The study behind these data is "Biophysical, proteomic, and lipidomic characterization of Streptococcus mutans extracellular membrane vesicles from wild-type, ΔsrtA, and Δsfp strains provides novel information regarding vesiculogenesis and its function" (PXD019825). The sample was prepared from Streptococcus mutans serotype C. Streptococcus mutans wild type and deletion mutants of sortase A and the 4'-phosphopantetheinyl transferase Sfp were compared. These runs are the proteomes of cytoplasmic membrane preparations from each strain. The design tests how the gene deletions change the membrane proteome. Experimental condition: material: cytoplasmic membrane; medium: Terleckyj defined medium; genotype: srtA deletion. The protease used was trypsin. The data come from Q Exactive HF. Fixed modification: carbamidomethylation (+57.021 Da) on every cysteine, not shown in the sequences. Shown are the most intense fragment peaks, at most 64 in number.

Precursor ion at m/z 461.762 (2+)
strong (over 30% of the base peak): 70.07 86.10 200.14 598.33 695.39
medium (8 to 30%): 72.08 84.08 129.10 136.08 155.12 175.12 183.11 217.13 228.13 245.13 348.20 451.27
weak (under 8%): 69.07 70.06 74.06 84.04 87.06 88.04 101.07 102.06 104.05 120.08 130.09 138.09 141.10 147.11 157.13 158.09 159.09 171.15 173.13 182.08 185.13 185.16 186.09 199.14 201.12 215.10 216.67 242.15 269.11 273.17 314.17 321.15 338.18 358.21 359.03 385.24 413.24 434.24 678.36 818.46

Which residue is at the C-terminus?
Arginine [R].

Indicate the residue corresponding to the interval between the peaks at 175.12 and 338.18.
Gap of 163.06 observed, consistent with residue mass 163.06 for tyrosine (Y).

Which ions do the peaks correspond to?
70.07 = P immonium, 86.10 = L/I immonium, 87.06 = a1, 120.08 = F immonium, 136.08 = Y immonium, 158.09 = y1-NH3, 175.12 = y1, 200.14 = a2, 217.13 = int(PF-CO), 228.13 = b2, 245.13 = int(PF), 321.15 = y2-NH3, 338.18 = y2, 348.20 = y5(2+), 358.21 = int(LPF), 434.24 = y3-NH3, 451.27 = y3, 598.33 = y4, 678.36 = y5-NH3, 695.39 = y5

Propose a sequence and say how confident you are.
1. NLPFIYR - 99%

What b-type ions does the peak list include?
b2.

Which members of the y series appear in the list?
y1, y2, y3, y4 and y5.

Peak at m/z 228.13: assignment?
The peak at m/z 228.13 comes from b2, that is, the first 2 residues (NL), charge 1+.

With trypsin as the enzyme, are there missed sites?
No missed sites.